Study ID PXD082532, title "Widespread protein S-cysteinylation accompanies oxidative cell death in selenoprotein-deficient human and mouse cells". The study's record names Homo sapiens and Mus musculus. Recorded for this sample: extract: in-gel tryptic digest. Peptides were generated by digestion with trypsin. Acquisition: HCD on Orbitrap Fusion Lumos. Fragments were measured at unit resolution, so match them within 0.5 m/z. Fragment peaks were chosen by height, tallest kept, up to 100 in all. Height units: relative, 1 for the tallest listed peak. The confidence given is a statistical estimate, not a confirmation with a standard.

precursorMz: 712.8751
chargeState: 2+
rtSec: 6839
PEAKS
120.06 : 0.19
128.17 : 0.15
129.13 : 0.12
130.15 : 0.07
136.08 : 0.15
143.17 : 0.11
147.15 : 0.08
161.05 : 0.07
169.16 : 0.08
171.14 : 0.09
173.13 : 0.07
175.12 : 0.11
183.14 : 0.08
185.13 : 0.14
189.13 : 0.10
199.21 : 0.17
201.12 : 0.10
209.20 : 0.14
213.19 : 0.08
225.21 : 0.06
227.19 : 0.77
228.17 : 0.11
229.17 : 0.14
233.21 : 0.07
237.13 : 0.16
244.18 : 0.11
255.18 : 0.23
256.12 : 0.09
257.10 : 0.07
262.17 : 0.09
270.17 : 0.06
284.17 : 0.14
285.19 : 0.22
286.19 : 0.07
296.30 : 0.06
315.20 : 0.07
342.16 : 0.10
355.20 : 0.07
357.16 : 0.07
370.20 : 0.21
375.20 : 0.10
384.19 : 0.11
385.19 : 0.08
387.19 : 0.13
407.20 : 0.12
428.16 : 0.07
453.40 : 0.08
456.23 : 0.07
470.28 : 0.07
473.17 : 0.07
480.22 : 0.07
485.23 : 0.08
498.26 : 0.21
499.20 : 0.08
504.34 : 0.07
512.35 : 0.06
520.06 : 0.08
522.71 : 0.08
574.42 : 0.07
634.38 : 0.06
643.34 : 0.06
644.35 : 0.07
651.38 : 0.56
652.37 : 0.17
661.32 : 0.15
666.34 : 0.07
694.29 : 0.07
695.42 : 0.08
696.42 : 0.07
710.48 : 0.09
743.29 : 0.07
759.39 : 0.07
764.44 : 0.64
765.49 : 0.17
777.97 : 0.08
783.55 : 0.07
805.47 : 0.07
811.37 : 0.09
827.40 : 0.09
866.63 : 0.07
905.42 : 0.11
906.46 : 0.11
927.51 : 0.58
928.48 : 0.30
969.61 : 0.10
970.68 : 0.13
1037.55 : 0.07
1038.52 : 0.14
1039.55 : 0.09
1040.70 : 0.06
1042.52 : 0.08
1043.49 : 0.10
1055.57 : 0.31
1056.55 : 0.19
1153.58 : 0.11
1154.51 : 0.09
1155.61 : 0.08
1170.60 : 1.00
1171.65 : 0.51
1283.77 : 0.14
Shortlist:
#1 [+42.0106]-VLDQYIFELSR (80%)
Fragment matches: {"immonium F": 120.06, "immonium Y": 136.08, "y1": 175.12, "a2": 227.19, "b2-H2O": 237.13, "y2-H2O": 244.18, "b2": 255.18, "y2": 262.17, "a3": 342.16, "y3-H2O": 357.16, "b3": 370.20, "y3": 375.20, "a4": 470.28, "b4-H2O": 480.22, "b4": 498.26, "b4+i": 499.20, "y4": 504.34, "y5-NH3": 634.38, "b5-H2O": 643.34, "b5-NH3": 644.35, "y5": 651.38, "y5+i": 652.37, "b5": 661.32, "y6": 764.44, "y6+i": 765.49, "y7": 927.51, "y7+i": 928.48, "y8-H2O": 1037.55, "y8-NH3": 1038.52, "y8-NH3+i": 1039.55, "y8": 1055.57, "y8+i": 1056.55, "y9-NH3": 1153.58, "y9-NH3+i": 1154.51, "y9": 1170.60, "y9+i": 1171.65, "y10": 1283.77}